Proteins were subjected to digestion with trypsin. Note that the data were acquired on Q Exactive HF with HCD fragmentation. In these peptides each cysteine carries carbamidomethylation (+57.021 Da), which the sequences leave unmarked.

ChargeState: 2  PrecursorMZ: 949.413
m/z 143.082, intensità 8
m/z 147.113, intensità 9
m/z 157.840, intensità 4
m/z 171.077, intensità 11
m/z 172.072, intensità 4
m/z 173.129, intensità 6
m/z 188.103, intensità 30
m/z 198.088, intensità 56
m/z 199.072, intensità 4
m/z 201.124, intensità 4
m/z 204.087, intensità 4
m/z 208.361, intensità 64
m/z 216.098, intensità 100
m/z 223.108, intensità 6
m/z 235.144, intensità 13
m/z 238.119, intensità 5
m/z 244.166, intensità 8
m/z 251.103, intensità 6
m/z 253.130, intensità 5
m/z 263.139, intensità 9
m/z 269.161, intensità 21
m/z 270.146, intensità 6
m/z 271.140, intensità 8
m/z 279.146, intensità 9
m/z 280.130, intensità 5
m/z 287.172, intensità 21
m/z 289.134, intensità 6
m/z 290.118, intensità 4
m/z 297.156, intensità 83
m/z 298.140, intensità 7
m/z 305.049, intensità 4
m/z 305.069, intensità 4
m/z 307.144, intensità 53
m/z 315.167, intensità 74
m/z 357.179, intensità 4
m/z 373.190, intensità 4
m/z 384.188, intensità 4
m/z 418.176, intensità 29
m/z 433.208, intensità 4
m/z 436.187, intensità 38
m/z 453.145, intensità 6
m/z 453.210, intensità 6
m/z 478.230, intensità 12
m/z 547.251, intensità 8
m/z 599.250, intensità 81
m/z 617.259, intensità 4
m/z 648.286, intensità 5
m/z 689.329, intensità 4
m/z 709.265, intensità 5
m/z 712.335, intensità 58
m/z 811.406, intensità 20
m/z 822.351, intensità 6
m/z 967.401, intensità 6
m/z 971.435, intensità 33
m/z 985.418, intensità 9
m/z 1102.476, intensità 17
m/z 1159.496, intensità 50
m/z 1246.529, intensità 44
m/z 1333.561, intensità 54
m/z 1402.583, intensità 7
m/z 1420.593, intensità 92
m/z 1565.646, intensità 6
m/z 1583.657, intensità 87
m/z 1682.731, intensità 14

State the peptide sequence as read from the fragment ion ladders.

The precursor m/z of 949.413 at charge 2+ translates to a neutral mass of 1896.811 Da.

Beginning at water plus a proton (19.018), read the y ions from the C-terminus:
y1 147.113: +128.095 = K
y2 307.144: +160.031 = C(+57.02)
y3 436.187: +129.043 = E
y4 599.250: +163.063 = Y
y5 712.335: +113.085 = L/I
y6 811.406: +99.071 = V
y7 971.435: +160.029 = C(+57.02)
y8 1102.476: +131.041 = M
y9 1159.496: +57.020 = G
y10 1246.529: +87.033 = S
y11 1333.561: +87.032 = S
y12 1420.593: +87.032 = S
y13 1583.657: +163.064 = Y
y14 1682.731: +99.074 = V
Interval from the last y ion to the full peptide (MH+): 215.09 = possibly N + T, or Q + S

b ions: N-terminus first, starting mass one proton (1.007):
b2 216.098: +215.091 = possibly N + T, or Q + S
b3 315.167: +99.069 = V
b4 478.230: +163.063 = Y

The steps fix [215.091]VYSSSGMCVLYECK, where a mass stands for residues that they leave open. L = Leu or Ile.

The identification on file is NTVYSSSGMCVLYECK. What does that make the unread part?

215.091: NT, 215.091 by calculation
Whole peptide: calculated 1896.806 Da, measured 1896.811.

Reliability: 99%
Fragment matches: b2 (216.098); y12 (1420.593); y13 (1583.657); b3-H2O (297.156); y4 (599.250); b3 (315.167); y5 (712.335); b2-H2O (198.088); y11 (1333.561); y2 (307.144); y9 (1159.496); y10 (1246.529); y3 (436.187); y7 (971.435); a2 (188.103); y3-H2O (418.176); a3 (287.172); y6 (811.406); y8 (1102.476); y14 (1682.731); internal-VY-CO (235.144); b4 (478.230); y1 (147.113); internal-VY (263.139); b5-H2O (547.251); y12-H2O (1402.583); b3-NH3 (298.140); y13-H2O (1565.646); internal-YEC (453.145); internal-TV-CO (173.129); internal-YS (251.103); internal-YS-CO (223.108); y2-H2O (289.134); b2-NH3 (199.072); internal-TV (201.124); internal-CVL (373.190); y2-NH3 (290.118)